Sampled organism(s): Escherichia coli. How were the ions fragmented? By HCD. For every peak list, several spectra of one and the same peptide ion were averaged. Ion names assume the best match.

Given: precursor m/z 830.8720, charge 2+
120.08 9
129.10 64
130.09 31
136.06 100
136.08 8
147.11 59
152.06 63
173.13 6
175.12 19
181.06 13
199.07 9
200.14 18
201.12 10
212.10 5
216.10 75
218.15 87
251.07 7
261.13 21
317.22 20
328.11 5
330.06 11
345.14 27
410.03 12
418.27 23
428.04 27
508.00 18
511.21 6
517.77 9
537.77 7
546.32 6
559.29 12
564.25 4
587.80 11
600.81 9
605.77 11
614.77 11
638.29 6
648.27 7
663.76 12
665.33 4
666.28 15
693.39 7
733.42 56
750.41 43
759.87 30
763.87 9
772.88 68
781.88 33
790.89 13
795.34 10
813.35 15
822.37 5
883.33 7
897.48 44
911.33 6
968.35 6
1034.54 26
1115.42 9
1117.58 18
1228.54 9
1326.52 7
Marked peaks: 147.11 -> y1, 218.15 -> y2, 317.22 -> y3, 418.27 -> y4, 546.32 -> y5, 693.39 -> y6, 750.41 -> y7, 897.48 -> y8, 1034.54 -> y9, 517.77 -> y9^2, 216.10 -> b2, 345.14 -> b3, 911.33 -> b7, 968.35 -> b8, 1115.42 -> b9, 129.10 -> y1-H2O, 130.09 -> y1-NH3, 200.14 -> y2-H2O, 201.12 -> y2-NH3, 1117.58 -> y10-H3PO4, 559.29 -> y10-H3PO4^2, 199.07 -> b2-NH3, 328.11 -> b3-NH3, 666.28 -> b6-H3PO4, 813.35 -> b7-H3PO4, 1326.52 -> b11-H2O, 663.76 -> b11-H2O^2, 883.33 -> a7, 781.88 -> prec-H3PO4^2, 120.08 -> immonium F
Best hit: SQETT(+79.97)HFGFQTVAK
Conf.: strong
Alternative assignments: SQET(+79.97)THFGFQTVAK (very weak)
The peaks do not settle the modification site.
Mods: phosphorylation on T5
Formula: C70H106N19O26P
Calculated mass: 1659.7294 Da
Matched intensity: 55%
Backbone bonds with an ion: 11 of 13
From protein: Ubiquinone/menaquinone biosynthesis C-methyltransferase UbiE (ubiE, P0A887)
Organism: Escherichia coli
Residues whose order the peaks leave open: S1-Q2, T4-T5